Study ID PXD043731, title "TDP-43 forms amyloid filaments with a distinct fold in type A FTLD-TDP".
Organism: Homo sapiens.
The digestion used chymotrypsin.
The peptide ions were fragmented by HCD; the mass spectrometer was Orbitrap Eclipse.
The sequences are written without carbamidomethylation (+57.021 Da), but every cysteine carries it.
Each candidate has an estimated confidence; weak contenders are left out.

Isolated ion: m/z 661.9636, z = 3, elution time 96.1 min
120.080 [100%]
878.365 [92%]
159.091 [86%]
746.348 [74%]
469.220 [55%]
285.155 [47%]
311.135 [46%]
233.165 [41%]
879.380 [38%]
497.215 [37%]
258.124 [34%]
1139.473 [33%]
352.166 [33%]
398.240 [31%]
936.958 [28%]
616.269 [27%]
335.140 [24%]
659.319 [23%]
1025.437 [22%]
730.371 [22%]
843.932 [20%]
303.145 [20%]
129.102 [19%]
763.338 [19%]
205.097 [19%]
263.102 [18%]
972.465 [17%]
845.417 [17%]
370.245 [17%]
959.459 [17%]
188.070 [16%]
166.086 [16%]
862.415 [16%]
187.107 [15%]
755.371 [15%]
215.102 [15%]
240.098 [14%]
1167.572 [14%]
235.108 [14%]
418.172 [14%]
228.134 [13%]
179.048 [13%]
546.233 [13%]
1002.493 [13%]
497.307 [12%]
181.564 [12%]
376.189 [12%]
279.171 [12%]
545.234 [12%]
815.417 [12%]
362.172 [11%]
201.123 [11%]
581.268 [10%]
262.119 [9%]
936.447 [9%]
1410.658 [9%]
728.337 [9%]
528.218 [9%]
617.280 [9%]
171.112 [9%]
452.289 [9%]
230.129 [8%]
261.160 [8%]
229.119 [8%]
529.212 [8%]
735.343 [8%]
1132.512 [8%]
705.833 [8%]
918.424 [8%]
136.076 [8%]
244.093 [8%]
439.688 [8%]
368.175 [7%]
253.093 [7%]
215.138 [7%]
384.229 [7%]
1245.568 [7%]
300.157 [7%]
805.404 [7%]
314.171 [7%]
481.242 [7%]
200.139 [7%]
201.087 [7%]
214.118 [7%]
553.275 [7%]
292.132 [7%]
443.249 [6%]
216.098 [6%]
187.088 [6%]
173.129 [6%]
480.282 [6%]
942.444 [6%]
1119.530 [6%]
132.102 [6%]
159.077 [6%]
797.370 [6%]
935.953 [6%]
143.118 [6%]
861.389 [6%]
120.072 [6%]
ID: TDRGDAFDFNVSLQDHF
ID confidence: secure
Theoretical neutral mass: 1982.8759 Da
Precursor error: -3.5 ppm
Explained intensity: 32%
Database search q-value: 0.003
Species: Homo sapiens
Marked peaks: 120.080 -> imm. F; 166.086 -> y1+; 244.093 -> GDA internal; 303.145 -> y2+; 418.172 -> y3+; 439.688 -> b8++; 528.218 -> y4-H2O+; 529.212 -> y4-NH3+; 545.234 -> b5+; 546.233 -> y4+; 616.269 -> b6+; 659.319 -> y5+; 728.337 -> y6-H2O+; 735.343 -> a7+; 746.348 -> y6+; 763.338 -> b7+; 845.417 -> y7+; 878.365 -> b8+; 942.444 -> y8-NH3+; 959.459 -> y8+; 1025.437 -> b9+; 1139.473 -> b10+